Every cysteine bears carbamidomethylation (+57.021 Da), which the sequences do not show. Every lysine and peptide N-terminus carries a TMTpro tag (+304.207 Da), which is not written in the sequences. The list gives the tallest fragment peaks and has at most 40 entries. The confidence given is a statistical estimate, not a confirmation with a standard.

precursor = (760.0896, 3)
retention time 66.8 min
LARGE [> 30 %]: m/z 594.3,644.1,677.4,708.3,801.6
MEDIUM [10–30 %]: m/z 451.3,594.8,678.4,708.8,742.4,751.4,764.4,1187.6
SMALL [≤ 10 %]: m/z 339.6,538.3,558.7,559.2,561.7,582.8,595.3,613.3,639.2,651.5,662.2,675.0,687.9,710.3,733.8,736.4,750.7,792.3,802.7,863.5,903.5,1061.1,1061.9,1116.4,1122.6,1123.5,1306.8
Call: NQQVNDLAVEVSPEK
Confidence: 99%
Molecular formula: C86[13C]14H166N22[15N]4O33 | Theoretical neutral mass: 2277.2462 Da | Explained intensity: 70% | Bonds covered: 7 of 14 | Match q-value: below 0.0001 | Protein match: Iron(III) dicitrate transport system, periplasmic iron-binding protein FecB (KY5_2361c, A0A291Q6N9) | Position in protein: 268-282 | Taxon: Streptomyces formicae
Labelled peaks: y1 451.3, b7²⁺ 558.7, b8²⁺ 594.3, b9²⁺ 644.1, y3 677.4, y3 13C 678.4, b10²⁺ 708.3, y4 764.4, b12-H2O²⁺ 792.3, b12²⁺ 801.6, y5 863.5, b7 1116.4, b8 1187.6

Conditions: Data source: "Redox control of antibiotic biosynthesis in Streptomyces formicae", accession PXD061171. Species sampled: Streptomyces formicae. The sample: material: whole-cell biomass; medium: SFM agar; time: 5 days growth. Proteolytic enzyme: trypsin. Spectra from Orbitrap Eclipse, fragmentation method CID. Expect fragment mass errors of up to 0.5 m/z.